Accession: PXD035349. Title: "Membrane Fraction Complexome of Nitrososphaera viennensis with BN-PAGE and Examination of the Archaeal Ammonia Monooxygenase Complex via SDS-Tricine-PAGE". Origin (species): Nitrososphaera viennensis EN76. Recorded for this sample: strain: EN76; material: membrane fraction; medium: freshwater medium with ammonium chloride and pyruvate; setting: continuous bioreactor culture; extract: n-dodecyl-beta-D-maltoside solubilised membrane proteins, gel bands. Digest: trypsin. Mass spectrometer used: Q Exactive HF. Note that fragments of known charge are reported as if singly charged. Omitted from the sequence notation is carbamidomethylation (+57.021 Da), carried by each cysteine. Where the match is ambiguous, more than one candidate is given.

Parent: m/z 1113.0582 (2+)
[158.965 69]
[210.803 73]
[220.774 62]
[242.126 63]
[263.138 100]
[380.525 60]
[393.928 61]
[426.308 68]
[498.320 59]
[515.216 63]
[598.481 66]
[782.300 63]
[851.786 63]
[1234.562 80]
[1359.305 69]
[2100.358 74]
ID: LTAANLQTTAEDREFSLTFP (0.60) or something unlisted (0.40)
Peak assignments: y2 (263.138)